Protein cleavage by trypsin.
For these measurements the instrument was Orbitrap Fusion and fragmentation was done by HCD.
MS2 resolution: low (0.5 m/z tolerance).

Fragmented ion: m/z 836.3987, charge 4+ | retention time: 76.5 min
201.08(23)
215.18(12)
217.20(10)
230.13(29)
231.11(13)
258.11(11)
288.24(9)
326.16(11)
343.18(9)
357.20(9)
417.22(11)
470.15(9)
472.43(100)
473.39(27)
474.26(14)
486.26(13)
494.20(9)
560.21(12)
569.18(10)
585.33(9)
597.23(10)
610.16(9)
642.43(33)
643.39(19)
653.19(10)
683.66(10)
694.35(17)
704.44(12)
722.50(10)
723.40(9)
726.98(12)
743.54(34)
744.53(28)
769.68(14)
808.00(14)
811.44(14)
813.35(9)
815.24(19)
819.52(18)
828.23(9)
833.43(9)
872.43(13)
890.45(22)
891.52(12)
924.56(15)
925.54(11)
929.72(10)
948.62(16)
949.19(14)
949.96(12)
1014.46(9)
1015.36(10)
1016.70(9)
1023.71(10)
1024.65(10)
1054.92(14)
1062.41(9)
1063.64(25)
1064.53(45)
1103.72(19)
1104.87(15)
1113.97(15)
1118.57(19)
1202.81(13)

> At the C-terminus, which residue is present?
Lysine [K].

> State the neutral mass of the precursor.
3341.566 Da, the result of (m/z minus 1.00728) times 4.

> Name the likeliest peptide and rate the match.
* AESETGEEGPMVTESDIQHIVSSWTGIPVEK - 99%

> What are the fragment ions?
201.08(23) ?
215.18(12) ?
217.20(10) ?
230.13(29) ?
231.11(13) ?
258.11(11) ?
288.24(9) b_3
326.16(11) ?
343.18(9) ?
357.20(9) ?
417.22(11) b_4
470.15(9) ?
472.43(100) y_4
473.39(27) y_4 isotope
474.26(14) ?
486.26(13) ?
494.20(9) ?
560.21(12) ?
569.18(10) ?
585.33(9) y_5
597.23(10) ?
610.16(9) ?
642.43(33) y_6
643.39(19) ?
653.19(10) ?
683.66(10) ?
694.35(17) ?
704.44(12) b_7
722.50(10) ?
723.40(9) ?
726.98(12) y_13^2+
743.54(34) y_7
744.53(28) ?
769.68(14) ?
808.00(14) ?
811.44(14) ?
813.35(9) ?
815.24(19) ?
819.52(18) ?
828.23(9) ?
833.43(9) b_8
872.43(13) b_9-H2O
890.45(22) b_9
891.52(12) b_9 isotope
924.56(15) ?
925.54(11) ?
929.72(10) y_8
948.62(16) y_17^2+
949.19(14) ?
949.96(12) ?
1014.46(9) b_19^2+
1015.36(10) ?
1016.70(9) y_9
1023.71(10) ?
1024.65(10) ?
1054.92(14) ?
1062.41(9) ?
1063.64(25) y_19^2+
1064.53(45) ?
1103.72(19) y_10
1104.87(15) y_10 isotope
1113.97(15) ?
1118.57(19) b_11
1202.81(13) y_11

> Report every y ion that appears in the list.
y4, y5, y6, y7, y8, y9, y10, y11, y13, y17 and y19.

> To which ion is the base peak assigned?
The identity of the m/z 472.43 peak is y_4: the last 4 residues (PVEK), charge 1+.

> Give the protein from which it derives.
Chaperone protein ClpC1, chloroplastic (CLPC1, Q9FI56), residues 560 to 590.

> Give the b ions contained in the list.
b3, b4, b7, b8, b9, b11 and b19.